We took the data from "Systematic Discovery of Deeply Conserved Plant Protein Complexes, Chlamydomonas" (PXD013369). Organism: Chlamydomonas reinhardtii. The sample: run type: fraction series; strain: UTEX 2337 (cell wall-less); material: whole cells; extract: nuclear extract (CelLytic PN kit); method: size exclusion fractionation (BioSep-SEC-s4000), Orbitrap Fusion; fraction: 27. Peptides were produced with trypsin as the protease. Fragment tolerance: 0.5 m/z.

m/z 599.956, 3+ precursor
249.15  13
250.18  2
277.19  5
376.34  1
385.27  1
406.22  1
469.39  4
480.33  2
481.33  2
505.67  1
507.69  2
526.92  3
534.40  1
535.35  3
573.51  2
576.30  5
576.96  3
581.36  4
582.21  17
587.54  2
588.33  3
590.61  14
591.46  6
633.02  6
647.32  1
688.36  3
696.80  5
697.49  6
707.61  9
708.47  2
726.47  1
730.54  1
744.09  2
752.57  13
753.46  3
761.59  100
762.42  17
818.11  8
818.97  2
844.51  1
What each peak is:
a2	249.15
b2	277.19
y7 2+	469.39
y8 2+	526.92
y9 2+	576.30
y10 2+	633.02
y11 2+	696.80
y12-H2O 2+	752.57
y12 2+	761.59
y13 2+	818.11
Sequences that fit: {"YIEQLVDADEKW[Dioxidation]EK": "80%"}